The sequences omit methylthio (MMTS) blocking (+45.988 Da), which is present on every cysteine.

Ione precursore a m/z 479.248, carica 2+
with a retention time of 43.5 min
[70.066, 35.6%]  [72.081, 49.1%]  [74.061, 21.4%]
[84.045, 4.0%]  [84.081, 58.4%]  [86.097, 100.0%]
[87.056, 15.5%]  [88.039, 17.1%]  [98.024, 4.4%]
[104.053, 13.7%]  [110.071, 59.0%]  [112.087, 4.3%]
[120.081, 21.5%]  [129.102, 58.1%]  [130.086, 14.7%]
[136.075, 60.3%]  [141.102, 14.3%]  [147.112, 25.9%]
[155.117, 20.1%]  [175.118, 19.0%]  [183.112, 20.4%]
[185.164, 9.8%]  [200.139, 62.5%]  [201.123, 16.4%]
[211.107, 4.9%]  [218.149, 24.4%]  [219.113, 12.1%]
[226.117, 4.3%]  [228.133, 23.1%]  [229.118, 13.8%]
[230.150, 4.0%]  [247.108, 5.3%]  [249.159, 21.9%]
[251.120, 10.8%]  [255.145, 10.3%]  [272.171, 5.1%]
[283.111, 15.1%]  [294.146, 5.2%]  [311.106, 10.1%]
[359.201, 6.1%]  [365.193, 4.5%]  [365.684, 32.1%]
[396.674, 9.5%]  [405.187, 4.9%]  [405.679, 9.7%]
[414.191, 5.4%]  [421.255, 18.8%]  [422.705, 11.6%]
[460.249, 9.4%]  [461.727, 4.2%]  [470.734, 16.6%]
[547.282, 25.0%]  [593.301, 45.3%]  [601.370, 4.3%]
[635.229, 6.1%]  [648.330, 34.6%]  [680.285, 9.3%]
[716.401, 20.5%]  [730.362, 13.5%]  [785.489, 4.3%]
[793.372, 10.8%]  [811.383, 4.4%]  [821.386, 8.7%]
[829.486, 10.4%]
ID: LNHGDVFR [0.99]
Molecular formula: C42H64N14O12 | Monoisotopic mass: 956.4828 Da | Intensity explained: 43% | Bonds covered: 5 of 7 | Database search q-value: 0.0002 | From protein: Transmembrane 9 superfamily member 1 (EMP70, P32802) | Residues: 354-361 | Protein's organism: Saccharomyces cerevisiae | Stretches of unproven order: G4-D5, V6-F7
What each peak is: 72.081 imm(V), 86.097 imm(L/I), 87.056 imm(N), 88.039 imm(D), 110.071 imm(H), 112.087 imm(R-NH3), 120.081 imm(F), 175.118 y1, 200.139 a2, 211.107 b2-NH3, 228.133 b2, 365.193 b3, 365.684 y6^2, 405.187 b4-NH3, 414.191 y7-NH3^2, 421.255 y3, 422.705 y7^2, 470.734 p-NH3^2, 593.301 y5, 730.362 y6

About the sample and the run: Organism(s): Saccharomyces cerevisiae. The proteins underwent trypsin digestion. The instrument in this experiment was Q Exactive.